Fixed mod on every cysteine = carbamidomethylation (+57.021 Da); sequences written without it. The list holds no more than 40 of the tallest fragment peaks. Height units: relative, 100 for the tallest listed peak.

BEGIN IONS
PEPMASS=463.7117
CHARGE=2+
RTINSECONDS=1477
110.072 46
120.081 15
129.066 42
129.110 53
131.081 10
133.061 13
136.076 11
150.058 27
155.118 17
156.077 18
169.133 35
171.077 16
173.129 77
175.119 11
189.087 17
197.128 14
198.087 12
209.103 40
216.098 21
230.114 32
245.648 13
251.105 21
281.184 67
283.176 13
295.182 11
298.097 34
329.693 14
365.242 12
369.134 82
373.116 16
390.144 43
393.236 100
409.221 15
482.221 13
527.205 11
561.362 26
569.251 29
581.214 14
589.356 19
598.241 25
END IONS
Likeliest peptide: GASIAHCPN (confidence 0.99)
Modified residues: only the fixed ones | Molecular formula: C37H59N13O13S | Bonds covered: 7 of 8 | Taxon: Homo sapiens | Observed mass: 925.409 Da | Residues whose order the peaks leave open: G1-A2
Peak assignments: 110.072 imm H, 129.066 b2, 133.061 y1, 198.087 b3-H2O, 216.098 b3, 230.114 y2, 369.134 internal-AHC, 373.116 y3-NH3, 390.144 y3, 409.221 internal-SIAH, 482.221 internal-IAHC, 527.205 y4, 581.214 y5-NH3, 598.241 y5

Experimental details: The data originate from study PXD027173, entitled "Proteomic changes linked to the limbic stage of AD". Species: Homo sapiens. Recorded for this sample: material: brain tissue, entorhinal cortex; clinical group: Alzheimer's disease (Braak stage III-IV); extract: NAS-d3 chemical acetylation, unenriched peptides (global proteome and acetylome). Proteins were cut into peptides with trypsin. MS instrument: Q Exactive HF | fragmentation: HCD.